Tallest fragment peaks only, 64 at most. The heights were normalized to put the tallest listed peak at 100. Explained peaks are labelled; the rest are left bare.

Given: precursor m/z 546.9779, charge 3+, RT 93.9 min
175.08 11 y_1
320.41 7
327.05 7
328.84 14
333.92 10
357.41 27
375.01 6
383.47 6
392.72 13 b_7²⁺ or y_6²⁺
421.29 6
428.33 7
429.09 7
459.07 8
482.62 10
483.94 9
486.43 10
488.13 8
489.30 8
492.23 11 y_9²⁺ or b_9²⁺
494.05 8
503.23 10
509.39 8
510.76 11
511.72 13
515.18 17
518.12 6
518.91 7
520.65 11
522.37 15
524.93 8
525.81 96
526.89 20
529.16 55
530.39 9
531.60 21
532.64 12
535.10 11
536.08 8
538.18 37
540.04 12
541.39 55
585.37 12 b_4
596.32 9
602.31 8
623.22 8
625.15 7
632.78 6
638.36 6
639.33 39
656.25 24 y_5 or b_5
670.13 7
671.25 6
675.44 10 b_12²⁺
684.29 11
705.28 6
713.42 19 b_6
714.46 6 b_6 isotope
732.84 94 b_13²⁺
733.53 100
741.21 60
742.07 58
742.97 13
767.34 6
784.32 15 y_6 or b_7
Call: (+229.16)-ANLGAGAAQPLRDR 99%
Elemental formula: C66[13C]4H120N23[15N]O21
Explained intensity: 18%
Bond coverage: 4 of 13
Peptide ends: one end was not made by the enzyme

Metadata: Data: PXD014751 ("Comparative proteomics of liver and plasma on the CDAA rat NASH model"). The sample was sourced from Rattus norvegicus. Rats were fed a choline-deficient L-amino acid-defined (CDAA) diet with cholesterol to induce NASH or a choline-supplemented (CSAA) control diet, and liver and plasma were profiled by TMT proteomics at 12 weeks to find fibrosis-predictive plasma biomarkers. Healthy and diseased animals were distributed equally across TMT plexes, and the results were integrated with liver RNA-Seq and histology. Enzyme: trypsin. Acquisition details: instrument Orbitrap Fusion Lumos, fragmentation CID. Expect fragment mass errors of up to 0.5 m/z.